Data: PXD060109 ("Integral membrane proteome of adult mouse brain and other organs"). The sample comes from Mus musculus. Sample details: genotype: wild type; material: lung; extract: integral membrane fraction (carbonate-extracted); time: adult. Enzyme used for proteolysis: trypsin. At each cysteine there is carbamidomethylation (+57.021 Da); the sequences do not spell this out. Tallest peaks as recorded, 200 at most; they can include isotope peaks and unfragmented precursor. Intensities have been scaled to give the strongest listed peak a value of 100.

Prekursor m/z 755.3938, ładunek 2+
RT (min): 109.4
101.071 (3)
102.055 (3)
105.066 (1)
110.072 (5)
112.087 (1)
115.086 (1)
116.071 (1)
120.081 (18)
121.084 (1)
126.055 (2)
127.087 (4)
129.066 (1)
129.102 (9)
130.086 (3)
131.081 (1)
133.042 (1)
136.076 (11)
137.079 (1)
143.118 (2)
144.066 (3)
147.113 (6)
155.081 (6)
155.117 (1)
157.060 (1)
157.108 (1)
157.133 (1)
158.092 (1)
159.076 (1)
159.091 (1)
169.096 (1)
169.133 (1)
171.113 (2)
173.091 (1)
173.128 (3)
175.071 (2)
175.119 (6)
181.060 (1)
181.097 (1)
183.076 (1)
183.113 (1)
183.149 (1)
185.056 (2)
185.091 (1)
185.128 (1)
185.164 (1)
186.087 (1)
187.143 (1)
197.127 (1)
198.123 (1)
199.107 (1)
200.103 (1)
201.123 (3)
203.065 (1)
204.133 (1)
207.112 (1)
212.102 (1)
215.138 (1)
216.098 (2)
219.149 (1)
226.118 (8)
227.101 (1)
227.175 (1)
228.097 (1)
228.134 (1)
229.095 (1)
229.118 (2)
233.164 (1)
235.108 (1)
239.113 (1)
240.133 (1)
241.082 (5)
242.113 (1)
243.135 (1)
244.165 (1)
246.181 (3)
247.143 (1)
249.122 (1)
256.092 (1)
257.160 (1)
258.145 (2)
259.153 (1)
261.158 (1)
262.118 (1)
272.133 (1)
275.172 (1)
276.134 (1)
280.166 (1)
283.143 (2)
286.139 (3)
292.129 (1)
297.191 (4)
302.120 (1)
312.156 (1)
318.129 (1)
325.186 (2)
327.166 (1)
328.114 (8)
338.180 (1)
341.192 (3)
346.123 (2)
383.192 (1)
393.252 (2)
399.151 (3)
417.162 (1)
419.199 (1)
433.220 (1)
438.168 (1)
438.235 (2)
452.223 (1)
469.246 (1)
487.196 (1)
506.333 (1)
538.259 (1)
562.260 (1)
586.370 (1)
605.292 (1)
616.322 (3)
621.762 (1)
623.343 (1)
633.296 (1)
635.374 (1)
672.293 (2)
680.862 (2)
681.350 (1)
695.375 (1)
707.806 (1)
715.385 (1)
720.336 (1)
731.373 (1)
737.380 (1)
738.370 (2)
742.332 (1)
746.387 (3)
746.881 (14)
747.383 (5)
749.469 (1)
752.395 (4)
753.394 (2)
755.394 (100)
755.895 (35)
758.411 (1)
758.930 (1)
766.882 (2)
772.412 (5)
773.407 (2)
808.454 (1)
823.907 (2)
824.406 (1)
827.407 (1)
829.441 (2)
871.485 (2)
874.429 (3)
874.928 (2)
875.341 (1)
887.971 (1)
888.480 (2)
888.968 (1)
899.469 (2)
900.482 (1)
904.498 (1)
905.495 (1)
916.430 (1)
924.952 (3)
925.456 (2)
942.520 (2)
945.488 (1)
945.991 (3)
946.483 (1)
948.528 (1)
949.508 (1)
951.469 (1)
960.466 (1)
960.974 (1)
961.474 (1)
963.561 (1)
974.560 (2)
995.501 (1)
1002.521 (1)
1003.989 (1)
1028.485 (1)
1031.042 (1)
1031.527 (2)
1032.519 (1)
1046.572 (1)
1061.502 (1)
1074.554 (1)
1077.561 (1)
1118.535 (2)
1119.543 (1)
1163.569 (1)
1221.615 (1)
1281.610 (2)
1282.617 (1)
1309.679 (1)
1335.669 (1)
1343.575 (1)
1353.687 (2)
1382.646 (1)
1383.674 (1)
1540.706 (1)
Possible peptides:
1. RFEEALQSIFNR | very strong
Mods: none
Chemical formula: C67H104N20O20
Bonds covered: 9 of 11
Protein: Unconventional myosin-Id (Myo1d, Q5SYD0)
Protein positions: 771-782
Organism: Mus musculus
Stretches of unproven order: F2-E3, S8-I9
Annotated peaks: immonium Q = 101.071, immonium E = 102.055, immonium R-NH3 = 112.087, immonium F = 120.081, immonium F 13C = 121.084, y1-H2O = 157.108, y1-NH3 = 158.092, y1 = 175.119, y2-NH3 = 272.133, y3-NH3 = 419.199, b3 = 433.220, b4 = 562.260, b5 = 633.296, b6 = 746.387, precursor-NH3++ = 746.881, precursor-NH3++ 13C = 747.383, precursor++ = 755.394, precursor++ 13C = 755.895, b7 = 874.429, y8 = 948.528, b9 = 1074.554, y9 = 1077.561, b10 = 1221.615, b11 = 1335.669, y11 = 1353.687